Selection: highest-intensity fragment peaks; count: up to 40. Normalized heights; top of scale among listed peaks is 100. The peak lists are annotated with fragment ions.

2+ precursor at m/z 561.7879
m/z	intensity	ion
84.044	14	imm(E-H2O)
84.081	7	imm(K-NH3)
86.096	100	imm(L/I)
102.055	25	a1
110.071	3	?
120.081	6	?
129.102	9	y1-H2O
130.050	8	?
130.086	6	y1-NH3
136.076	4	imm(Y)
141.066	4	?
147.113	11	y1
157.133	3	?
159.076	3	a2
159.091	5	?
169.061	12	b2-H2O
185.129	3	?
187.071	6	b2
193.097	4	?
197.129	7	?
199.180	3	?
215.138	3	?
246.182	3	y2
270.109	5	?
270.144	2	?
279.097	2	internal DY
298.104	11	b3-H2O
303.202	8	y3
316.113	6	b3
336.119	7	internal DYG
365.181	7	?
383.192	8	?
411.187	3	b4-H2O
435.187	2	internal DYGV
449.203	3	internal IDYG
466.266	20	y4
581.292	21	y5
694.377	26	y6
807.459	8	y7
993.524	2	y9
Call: EGEIIDYGVK (confidence 0.99)
Chemical formula: C50H79N11O18 | Theoretical neutral mass: 1121.5605 Da | Backbone bonds with an ion: 9 of 9 | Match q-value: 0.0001 | Source protein: Protein RecA (recA, P42445) | Taxon: Helicobacter pylori | Observed mass: 1121.561 Da

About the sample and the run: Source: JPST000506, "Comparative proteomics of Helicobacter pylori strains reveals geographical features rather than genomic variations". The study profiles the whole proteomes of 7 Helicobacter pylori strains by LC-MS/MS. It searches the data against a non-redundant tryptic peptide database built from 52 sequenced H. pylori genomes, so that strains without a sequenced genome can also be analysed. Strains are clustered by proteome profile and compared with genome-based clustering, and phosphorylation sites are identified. Digest: trypsin.